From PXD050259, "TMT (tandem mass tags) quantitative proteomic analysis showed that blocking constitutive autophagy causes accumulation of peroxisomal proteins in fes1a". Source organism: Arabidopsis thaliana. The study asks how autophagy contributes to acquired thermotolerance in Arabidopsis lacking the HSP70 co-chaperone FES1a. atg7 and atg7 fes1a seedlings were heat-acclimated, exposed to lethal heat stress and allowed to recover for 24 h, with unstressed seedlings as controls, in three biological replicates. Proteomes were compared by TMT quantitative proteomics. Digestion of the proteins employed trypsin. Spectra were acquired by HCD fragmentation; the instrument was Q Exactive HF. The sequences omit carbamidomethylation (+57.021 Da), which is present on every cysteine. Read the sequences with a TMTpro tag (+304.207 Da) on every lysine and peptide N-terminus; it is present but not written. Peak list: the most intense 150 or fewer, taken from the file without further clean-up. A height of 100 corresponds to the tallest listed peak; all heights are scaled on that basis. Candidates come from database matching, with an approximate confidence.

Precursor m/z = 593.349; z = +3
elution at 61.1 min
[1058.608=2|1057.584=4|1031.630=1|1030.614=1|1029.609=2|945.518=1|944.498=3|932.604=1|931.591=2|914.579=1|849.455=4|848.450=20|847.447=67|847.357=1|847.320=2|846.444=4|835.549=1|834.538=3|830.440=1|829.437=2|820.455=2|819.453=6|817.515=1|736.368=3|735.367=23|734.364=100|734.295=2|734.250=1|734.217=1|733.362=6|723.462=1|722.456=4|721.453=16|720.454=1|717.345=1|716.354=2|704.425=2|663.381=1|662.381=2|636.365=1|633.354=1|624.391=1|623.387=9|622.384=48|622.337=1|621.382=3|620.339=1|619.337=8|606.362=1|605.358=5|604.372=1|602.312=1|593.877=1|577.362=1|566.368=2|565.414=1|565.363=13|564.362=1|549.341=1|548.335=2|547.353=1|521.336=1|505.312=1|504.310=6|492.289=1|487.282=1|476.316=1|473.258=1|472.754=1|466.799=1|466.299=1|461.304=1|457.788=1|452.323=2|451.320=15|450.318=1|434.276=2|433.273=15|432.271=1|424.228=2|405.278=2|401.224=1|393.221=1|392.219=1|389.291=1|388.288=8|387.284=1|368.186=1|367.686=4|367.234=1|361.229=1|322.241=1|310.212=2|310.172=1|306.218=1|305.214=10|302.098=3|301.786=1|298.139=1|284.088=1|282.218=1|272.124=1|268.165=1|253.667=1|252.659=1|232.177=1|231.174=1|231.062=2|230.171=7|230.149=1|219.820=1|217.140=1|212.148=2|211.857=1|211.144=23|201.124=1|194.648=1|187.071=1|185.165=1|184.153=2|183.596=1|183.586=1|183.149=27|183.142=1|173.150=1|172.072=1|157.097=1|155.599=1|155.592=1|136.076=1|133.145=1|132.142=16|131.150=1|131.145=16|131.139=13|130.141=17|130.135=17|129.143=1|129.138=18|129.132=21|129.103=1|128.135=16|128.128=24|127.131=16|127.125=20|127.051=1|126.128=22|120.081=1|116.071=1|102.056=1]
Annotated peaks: 451.320 y1 +K, 565.363 y2 +N, 622.384 y3 +G, 721.453 y4 +V, 361.229 y4(2+), 834.538 y5 +L, 931.591 y6 +P, 466.299 y6(2+), 433.273 b1 +Q, 504.310 b2 +A, 619.337 b3 +D, 734.364 b4 +D, 847.447 b5 +L, 944.498 b6 +P, 1057.584 b7 +L, 547.353 y2-H2O, 548.335 y2-NH3, 604.372 y3-H2O, 605.358 y3-NH3, 704.425 y4-NH3, 817.515 y5-NH3, 457.788 y6-NH3(2+), 487.282 b2-NH3, 602.312 b3-NH3, 716.354 b4-H2O, 829.437 b5-H2O, 405.278 a1, 476.316 a2, 819.453 a5, 129.103 int. VG-CO, 157.097 int. VG, 172.072 int. GN, 183.149 int. LP-CO, 187.071 int. AD, 211.144 int. LP, 231.062 int. DD, 302.098 int. ADD, 310.212 int. PLV, 367.234 int. PLVG, 305.214 whole tag, 126.128 reporter ion, 127.125 reporter ion, 127.131 reporter ion, 128.128 reporter ion, 128.135 reporter ion, 129.132 reporter ion, 129.138 reporter ion, 129.143 reporter ion, 130.135 reporter ion, 130.141 reporter ion, 131.139 reporter ion, 131.145 reporter ion, 131.150 reporter ion, 132.142 reporter ion, 133.145 reporter ion, 184.153 int. LP-CO 13C, 212.148 int. LP 13C, 306.218 whole tag 13C, 434.276 b1 13C, 452.323 y1 13C, 466.799 y6(2+) 13C, 505.312 b2 13C, 549.341 y2-NH3 13C, 566.368 y2 13C, 606.362 y3-NH3 13C, 620.339 b3 13C, 623.387 y3 13C, 624.391 y3 13C2, 722.456 y4 13C, 723.462 y4 13C2, 735.367 b4 13C, 736.368 b4 13C2, 820.455 a5 13C, 830.440 b5-H2O 13C, 848.450 b5 13C, 849.455 b5 13C2
Best match: QADDLPLVGNK [0.99]
Chemical formula: C66[13C]14H134N16[15N]4O24; Calculated monoisotopic mass: 1777.0231 Da; Share of listed intensity explained: 89%; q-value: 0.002; Neutral mass: 1777.025 Da; Peptide ends: one end was not made by the enzyme; Residues the ladder does not order: none